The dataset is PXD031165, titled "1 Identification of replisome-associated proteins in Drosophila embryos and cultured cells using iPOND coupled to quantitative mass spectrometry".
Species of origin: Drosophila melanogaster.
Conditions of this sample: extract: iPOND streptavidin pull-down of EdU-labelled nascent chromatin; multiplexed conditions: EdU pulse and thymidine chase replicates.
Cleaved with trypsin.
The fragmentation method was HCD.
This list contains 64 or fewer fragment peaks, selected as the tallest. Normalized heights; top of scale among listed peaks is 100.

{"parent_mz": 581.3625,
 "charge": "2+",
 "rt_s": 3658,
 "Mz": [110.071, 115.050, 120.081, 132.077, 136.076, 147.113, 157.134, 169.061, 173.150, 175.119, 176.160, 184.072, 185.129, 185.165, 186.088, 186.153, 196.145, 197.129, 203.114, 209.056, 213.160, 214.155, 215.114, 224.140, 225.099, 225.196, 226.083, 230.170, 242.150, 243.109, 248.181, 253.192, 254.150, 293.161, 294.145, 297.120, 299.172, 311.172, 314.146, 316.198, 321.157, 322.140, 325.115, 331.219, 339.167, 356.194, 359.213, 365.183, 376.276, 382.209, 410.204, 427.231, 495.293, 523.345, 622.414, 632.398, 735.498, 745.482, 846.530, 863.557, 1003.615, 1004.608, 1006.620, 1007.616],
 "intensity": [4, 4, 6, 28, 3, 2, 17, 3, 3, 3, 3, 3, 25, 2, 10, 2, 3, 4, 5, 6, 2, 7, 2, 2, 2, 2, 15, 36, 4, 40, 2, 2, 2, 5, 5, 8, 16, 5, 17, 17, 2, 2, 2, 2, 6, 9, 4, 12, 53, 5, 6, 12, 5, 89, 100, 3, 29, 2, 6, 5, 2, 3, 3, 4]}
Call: IANQIVFK[+229.1629]
Estimated confidence: 0.99
Mods: a TMT 6/10/11-plex tag on K8; Calculated mass: 1160.7120 Da; Precursor mass error: -1.4 ppm; Intensity explained: 71%; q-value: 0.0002; Organism: Drosophila melanogaster; Precursor neutral mass: 1160.710 Da; Stretches of unproven order: I1-A2
Matched peaks:
ion	m/z
y3	622.414
y2	523.345
y1	376.276
int NQ	243.109
whole tag	230.170
y4	735.498
b2	185.129
a2	157.134
int ANQ	314.146
b3	299.172
b4	427.231
int AN	186.088
int NQI	356.194
int QI-CO	214.155
imm. F	120.081
y5-NH3	846.530
b4-NH3	410.204
y5	863.557
int QI	242.150
int IV-CO	185.165
int NQ-CO	215.114
int IV	213.160